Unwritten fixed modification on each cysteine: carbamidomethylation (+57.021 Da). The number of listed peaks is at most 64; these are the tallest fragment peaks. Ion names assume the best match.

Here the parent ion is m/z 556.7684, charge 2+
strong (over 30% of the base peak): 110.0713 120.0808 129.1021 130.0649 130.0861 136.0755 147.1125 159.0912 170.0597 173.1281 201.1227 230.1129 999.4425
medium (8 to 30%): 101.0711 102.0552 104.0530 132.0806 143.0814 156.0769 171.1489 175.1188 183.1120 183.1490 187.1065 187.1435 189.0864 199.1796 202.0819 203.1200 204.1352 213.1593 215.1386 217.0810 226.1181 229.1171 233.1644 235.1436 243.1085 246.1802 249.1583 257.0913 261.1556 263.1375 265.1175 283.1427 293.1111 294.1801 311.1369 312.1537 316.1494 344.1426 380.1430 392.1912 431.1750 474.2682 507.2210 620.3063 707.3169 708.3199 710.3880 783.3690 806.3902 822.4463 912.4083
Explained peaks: y1 +K 147.1125, y2 +N 261.1556, y3 +M 392.1912, y4 +D 507.2210, y5 +L 620.3063, y6 +Y 783.3690, y7 +E 912.4083, y8 +S 999.4425, b2 +IS 201.1227, y1-18 129.1021, y1-17 130.0861, b2-18 183.1120, b3-18 312.1537, a2 173.1281, int(SEY) 380.1430, Imm-E 102.0552, Imm-M 104.0530, Imm-Y 136.0755
Sequence: ISEYLDMNK
Match probability: 99%
Mods: none
Chemical formula: C48H77N11O17S
Calculated mass: 1111.5220 Da
Error: +0.3 ppm
Share of listed intensity explained: 42%
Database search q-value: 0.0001
Precursor neutral mass: 1111.522 Da
Order taken from the database: none

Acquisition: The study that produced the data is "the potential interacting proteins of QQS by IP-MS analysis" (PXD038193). organism=Arabidopsis thaliana. The protease used was trypsin. Spectra from LTQ, fragmentation method HCD.